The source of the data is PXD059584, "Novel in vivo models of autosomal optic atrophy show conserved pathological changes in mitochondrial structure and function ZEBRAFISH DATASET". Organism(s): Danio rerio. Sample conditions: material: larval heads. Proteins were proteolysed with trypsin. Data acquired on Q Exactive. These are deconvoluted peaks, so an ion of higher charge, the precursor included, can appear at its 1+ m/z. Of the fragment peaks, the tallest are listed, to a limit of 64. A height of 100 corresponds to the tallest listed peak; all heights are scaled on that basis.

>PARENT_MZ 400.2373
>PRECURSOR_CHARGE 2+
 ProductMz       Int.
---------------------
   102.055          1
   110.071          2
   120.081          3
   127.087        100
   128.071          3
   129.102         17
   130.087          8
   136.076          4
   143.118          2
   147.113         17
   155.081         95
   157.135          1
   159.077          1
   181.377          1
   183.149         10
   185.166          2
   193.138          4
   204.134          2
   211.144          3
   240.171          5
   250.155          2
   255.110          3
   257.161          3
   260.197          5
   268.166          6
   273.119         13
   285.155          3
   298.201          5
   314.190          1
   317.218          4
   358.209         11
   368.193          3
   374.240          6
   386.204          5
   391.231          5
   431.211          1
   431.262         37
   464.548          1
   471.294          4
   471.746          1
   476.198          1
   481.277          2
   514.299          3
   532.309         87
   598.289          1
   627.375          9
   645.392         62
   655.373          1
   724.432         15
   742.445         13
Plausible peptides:
1) GPLTGGGIK | 0.99
PTMs: none | Chemical formula: C35H62N10O11 | Calculated mass: 798.4600 Da | Matched intensity: 86% | Backbone bonds with an ion: 8 of 8 | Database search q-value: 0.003 | Species: Danio rerio | Measured neutral mass: 798.460 Da | Order taken from the database: none
Peak assignments: 147.11 = y1, 260.20 = y2, 317.22 = y3, 374.24 = y4, 431.26 = y5, 532.31 = y6, 645.39 = y7, 742.45 = y8, 155.08 = b2, 268.17 = b3, 129.10 = y1-H2O, 130.09 = y1-NH3, 514.30 = y6-H2O, 724.43 = y8-H2O, 250.16 = b3-H2O, 127.09 = a2, 240.17 = a3, 391.23 = parent-H2O 2+, 159.08 = int. TG, 183.15 = int. PL-CO, 211.14 = int. PL, 273.12 = int. TGGG, 285.16 = int. GGGI